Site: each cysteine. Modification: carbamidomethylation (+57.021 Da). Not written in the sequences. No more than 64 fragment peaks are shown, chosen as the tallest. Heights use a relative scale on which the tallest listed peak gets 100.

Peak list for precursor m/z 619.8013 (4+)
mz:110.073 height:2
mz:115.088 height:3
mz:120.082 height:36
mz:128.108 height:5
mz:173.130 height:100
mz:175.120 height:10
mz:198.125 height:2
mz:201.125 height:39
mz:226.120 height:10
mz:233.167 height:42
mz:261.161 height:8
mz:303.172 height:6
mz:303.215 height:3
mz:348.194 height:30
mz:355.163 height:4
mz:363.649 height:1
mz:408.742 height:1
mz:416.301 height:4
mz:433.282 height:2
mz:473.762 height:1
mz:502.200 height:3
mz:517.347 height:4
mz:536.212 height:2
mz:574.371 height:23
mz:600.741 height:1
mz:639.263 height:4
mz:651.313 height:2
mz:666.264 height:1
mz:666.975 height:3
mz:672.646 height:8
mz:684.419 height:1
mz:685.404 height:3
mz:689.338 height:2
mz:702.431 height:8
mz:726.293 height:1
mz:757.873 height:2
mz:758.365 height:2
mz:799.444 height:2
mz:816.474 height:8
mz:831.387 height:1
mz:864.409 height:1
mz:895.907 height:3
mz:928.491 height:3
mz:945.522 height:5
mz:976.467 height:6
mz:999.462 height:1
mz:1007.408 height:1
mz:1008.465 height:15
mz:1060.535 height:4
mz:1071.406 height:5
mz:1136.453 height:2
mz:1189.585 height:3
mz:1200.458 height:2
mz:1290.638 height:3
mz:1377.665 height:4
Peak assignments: 175.120 -> y1, 303.215 -> y2, 416.301 -> y3, 517.347 -> y4, 574.371 -> y5, 702.431 -> y6, 816.474 -> y7, 408.742 -> y7²⁺, 945.522 -> y8, 1189.585 -> y10, 1290.638 -> y11, 1377.665 -> y12, 689.338 -> y12²⁺, 757.873 -> y13²⁺, 831.387 -> y14²⁺, 895.907 -> y15²⁺, 1008.465 -> y17²⁺, 672.646 -> y17³⁺, 201.125 -> b2, 348.194 -> b3, 684.419 -> y6-H2O, 685.404 -> y6-NH3, 799.444 -> y7-NH3, 928.491 -> y8-NH3, 976.467 -> y17-CH4SO²⁺, 999.462 -> y17-H2O²⁺, 173.130 -> a2, 198.125 -> internal-PQ-CO, 226.120 -> internal-PQ, 233.167 -> internal-IF-CO, 261.161 -> internal-IF, 355.163 -> internal-PQE, 502.200 -> internal-PQEM[+15.9949], 639.263 -> internal-PQEM[+15.9949]H, 726.293 -> internal-PQEM[+15.9949]HS, 110.073 -> immonium H, 120.082 -> immonium F
Putative IDs:
  SIFIPQEM[+15.9949]HSTEDENQGTIKR (prob. 99%)
Formula: C104H166N30O38S; Bond coverage: 17 of 20; From protein: Mitogen-activated protein kinase kinase kinase kinase 3 (MAP4K3, Q8IVH8); Position in protein: 441-461

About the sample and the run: The material is from Homo sapiens. Proteolytic enzyme: trypsin. The fragments were produced by HCD.